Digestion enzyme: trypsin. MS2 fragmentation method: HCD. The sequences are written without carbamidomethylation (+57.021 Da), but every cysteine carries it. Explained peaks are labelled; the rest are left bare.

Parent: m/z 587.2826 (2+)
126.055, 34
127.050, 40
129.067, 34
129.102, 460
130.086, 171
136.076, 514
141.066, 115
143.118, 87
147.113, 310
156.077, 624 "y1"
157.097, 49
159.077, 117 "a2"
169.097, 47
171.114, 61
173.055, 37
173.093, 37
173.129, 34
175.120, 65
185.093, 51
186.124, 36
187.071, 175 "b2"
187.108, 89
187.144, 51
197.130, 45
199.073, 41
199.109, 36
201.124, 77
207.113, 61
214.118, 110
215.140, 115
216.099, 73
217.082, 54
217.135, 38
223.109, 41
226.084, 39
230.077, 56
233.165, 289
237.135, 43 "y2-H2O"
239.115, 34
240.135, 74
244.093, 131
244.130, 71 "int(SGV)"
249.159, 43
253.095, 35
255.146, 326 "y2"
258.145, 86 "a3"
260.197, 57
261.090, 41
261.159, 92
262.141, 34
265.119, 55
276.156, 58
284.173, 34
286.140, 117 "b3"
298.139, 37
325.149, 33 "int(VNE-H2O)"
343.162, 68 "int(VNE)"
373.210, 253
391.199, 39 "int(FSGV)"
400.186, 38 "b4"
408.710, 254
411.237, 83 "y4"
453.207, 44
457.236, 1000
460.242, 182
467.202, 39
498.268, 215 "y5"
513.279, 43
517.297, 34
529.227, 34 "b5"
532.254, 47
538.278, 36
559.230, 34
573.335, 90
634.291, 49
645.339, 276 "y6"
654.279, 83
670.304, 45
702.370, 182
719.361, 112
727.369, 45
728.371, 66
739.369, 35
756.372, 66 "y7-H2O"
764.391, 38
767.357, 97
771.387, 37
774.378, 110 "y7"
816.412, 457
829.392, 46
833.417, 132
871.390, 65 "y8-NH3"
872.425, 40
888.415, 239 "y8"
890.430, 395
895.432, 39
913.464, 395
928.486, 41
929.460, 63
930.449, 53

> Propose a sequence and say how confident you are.
ADVNEFSGVVH
Reliability: 99%